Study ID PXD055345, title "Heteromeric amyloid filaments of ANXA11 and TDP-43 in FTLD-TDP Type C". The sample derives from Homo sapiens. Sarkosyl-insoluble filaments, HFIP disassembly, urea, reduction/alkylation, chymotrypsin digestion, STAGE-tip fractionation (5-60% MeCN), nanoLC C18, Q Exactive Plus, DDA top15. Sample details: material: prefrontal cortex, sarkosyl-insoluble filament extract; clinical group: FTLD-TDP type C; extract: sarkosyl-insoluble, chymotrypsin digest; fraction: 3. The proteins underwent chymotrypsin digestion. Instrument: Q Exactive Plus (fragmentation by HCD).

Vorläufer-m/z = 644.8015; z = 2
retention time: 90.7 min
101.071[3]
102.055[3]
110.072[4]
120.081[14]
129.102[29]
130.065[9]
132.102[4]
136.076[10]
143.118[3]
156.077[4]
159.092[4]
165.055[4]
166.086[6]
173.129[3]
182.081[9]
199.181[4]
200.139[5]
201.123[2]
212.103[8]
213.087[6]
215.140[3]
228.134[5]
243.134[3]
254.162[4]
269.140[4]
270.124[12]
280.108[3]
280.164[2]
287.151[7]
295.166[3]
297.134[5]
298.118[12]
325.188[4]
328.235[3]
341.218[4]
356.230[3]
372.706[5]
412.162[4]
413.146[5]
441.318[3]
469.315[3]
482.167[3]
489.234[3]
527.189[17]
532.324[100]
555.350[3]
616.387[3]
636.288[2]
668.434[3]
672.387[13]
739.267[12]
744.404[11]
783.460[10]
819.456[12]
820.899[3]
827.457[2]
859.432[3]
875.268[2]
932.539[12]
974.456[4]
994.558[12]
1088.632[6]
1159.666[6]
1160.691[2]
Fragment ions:
ion	m/z
y4	532.32
b4-H2O	527.19
imm(F)	120.08
b6-H2O	739.27
b2-NH3	298.12
y6	744.40
a2	287.15
y1	166.09
int(DP)	213.09
y6(2+)	372.71
b3-NH3	413.15
b2-H2O	297.13
b3-H2O	412.16
int(PR)	254.16
imm(W)	159.09
y8	974.46
a1	101.07
y7	859.43
parent-NH3(2+)	636.29
Ranking:
1. QWDDPDPRLF [confident]
Formula: C59H81N15O18 | Precursor error: +0.0 ppm | Share of listed intensity explained: 47% | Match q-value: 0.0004 | Neutral mass: 1287.588 Da | Order not fixed by the main ion series: Q1-W2, P5-D6, P7-L9